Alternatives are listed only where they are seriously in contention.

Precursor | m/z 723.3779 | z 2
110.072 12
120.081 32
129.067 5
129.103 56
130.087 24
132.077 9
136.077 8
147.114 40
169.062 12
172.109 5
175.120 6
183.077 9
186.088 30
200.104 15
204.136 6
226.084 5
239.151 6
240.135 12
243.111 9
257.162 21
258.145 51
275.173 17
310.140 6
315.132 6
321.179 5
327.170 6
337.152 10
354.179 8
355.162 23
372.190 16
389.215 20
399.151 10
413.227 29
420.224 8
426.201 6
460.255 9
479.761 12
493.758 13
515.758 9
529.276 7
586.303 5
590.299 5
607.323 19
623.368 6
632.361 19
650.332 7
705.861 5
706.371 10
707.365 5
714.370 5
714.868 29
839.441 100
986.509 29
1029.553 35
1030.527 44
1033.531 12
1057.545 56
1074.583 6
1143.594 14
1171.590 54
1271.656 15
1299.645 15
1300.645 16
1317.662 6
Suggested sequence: AQGRPLTDFANQK (99%)
Modifications: none; Calculated mass: 1444.7423 Da; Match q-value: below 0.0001; Measured neutral mass: 1444.741 Da
Peak labels:
- 147.114: y1
- 275.173: y2
- 389.215: y3
- 460.255: y4
- 607.323: y5
- 1033.531: y9
- 200.104: b2
- 413.227: b4
- 623.368: b6
- 839.441: b8
- 420.224: b8^2+
- 986.509: b9
- 493.758: b9^2+
- 1057.545: b10
- 529.276: b10^2+
- 1171.590: b11
- 586.303: b11^2+
- 1299.645: b12
- 650.332: b12^2+
- 129.103: y1-H2O
- 130.087: y1-NH3
- 257.162: y2-H2O
- 258.145: y2-NH3
- 372.190: y3-NH3
- 590.299: y5-NH3
- 183.077: b2-NH3
- 172.109: a2
- 1029.553: a10
- 1143.594: a11
- 1271.656: a12
- 714.370: precursor-H2O^2+
- 714.868: precursor-NH3^2+
- 186.088: int. QG
- 243.111: int. NQ
- 120.081: immonium F
- 1300.645: b12 isotope

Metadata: Enzymatic digestion was performed using trypsin. The peptide ions were fragmented by HCD.